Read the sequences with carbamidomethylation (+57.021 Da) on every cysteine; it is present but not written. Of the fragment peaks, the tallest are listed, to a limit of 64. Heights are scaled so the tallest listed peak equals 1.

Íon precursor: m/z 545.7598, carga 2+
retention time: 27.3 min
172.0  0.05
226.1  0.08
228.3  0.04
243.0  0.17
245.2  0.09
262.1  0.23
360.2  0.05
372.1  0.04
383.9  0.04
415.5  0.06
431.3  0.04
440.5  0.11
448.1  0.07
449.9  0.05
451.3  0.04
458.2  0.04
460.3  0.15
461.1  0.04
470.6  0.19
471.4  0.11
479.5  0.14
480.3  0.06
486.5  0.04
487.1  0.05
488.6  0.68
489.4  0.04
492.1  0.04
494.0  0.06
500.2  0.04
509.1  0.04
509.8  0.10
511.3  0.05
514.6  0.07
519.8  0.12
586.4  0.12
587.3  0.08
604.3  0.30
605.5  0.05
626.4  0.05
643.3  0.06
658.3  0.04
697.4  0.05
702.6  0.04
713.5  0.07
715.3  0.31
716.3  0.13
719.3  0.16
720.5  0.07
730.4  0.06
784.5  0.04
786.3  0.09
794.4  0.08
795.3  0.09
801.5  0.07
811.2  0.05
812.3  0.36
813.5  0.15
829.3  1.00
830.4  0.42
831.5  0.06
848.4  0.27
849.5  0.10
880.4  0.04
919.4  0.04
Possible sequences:
1) NGAEDRSVKD: secure, 99%
Calculated monoisotopic mass: 1089.5051 Da | Precursor mass error: -0.0 ppm | Explained intensity: 62% | Bonds covered: 7 of 9 | Source protein: Heat shock protein 90 homolog (swo1, P41887) | Precursor neutral mass: 1089.505 Da | Peptide ends: one end was not made by the enzyme | Residues whose order the peaks leave open: S7-V8, K9-D10
Peak annotations:
- 172.0: b2
- 226.1: b3-NH3
- 243.0: b3
- 262.1: y2
- 360.2: y6 2+
- 372.1: b4
- 431.3: y4-NH3
- 448.1: y4
- 460.3: y8 2+
- 487.1: b5
- 488.6: y9 2+
- 586.4: y5-H2O
- 604.3: y5
- 605.5: y5 isotope
- 643.3: b6
- 719.3: y6
- 720.5: y6 isotope
- 812.3: b8-NH3
- 813.5: b8-NH3 isotope
- 829.3: b8
- 830.4: b8 isotope
- 848.4: y7
- 849.5: y7 isotope
- 919.4: y8

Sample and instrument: The sample was taken from Schizosaccharomyces pombe OY26. Recorded for this sample: strain: oy26; material: whole cell lysate; extract: in-gel digest with GluC. The enzyme used for digestion was Glu-C. The peptide ions were fragmented by CID; the mass spectrometer was LTQ Orbitrap Elite. The fragment scans are low resolution (about ±0.5 m/z).